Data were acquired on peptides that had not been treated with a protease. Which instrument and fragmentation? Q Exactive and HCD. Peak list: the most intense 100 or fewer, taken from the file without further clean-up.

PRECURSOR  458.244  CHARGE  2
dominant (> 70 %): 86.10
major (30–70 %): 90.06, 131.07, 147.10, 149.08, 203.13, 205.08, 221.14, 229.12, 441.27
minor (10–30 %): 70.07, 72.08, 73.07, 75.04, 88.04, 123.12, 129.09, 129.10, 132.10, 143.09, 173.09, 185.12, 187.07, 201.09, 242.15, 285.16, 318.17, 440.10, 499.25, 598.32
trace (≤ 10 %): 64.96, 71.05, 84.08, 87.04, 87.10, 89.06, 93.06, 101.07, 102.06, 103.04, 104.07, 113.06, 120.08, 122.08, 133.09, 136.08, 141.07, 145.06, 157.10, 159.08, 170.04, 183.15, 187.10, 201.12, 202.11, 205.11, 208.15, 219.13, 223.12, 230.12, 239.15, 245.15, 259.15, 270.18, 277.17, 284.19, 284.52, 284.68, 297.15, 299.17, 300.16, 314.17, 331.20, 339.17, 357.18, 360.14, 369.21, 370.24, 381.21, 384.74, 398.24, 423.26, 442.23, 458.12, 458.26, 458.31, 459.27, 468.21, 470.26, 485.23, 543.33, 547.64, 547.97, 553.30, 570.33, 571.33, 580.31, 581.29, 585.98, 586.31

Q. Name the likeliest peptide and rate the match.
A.
1. AEIQGVIDA | 99%

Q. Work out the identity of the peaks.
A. 72.08 -> imm V | 86.10 -> imm L/I | 87.10 -> imm L/I 13C | 88.04 -> imm D | 90.06 -> y_1 | 101.07 -> imm Q | 102.06 -> imm E | 173.09 -> a_2 | 187.07 -> y_2-H2O | 201.09 -> b_2 | 205.08 -> y_2 | 270.18 -> int GVI | 285.16 -> int QGV | 299.17 -> int IQG | 300.16 -> y_3-H2O | 314.17 -> b_3 | 318.17 -> y_3 | 398.24 -> int IQGV | 442.23 -> b_4 | 499.25 -> b_5 | 570.33 -> a_6 | 571.33 -> a_6 13C | 580.31 -> b_6-H2O | 581.29 -> b_6-NH3 | 598.32 -> b_6

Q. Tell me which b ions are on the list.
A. b2, b3, b4, b5 and b6.

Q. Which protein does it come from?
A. AP-3 complex subunit mu-1 (AP3M1, Q9Y2T2), residues 200 to 208 (other genes whose proteins hold it: 1).

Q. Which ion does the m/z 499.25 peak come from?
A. For m/z 499.25, the assignment is b_5: the first 5 residues (AEIQG), charge 1+.

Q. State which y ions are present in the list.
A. y1, y2 and y3.